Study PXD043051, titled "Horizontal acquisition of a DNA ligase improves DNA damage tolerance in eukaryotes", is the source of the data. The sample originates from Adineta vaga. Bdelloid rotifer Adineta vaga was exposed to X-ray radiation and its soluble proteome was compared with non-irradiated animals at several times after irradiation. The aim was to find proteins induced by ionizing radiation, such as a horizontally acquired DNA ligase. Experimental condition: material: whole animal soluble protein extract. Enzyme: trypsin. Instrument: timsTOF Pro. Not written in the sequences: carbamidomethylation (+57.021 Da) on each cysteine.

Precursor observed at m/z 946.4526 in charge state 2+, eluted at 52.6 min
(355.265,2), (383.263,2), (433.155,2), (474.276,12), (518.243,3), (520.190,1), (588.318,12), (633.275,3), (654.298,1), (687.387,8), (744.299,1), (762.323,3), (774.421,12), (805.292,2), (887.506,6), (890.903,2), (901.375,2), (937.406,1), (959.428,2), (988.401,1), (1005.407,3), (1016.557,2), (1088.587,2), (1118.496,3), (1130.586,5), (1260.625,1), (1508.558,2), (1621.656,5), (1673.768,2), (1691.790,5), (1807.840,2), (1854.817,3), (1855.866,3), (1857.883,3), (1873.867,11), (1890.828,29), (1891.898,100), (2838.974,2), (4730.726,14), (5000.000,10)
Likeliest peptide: LSTTDDENELSVNPMVK, 0.99
Modified residues: none
Molecular formula: C78H130N20O32S
Theoretical neutral mass: 1890.8881 Da
Mass error: +1.4 ppm
Cleavages seen: 10 of 16
Precursor neutral mass: 1890.891 Da
Identified fragments: internal TTDD = 433.155 | y4 = 474.276 | b5 = 518.243 | y5 = 588.318 | b6 = 633.275 | y6 = 687.387 | b7-18 = 744.299 | b7 = 762.323 | y7 = 774.421 | y8 = 887.506 | b9 = 1005.407 | y9 = 1016.557 | b10 = 1118.496 | y10 = 1130.586 | y15-18 = 1673.768 | y15 = 1691.790 | precursor = 1891.898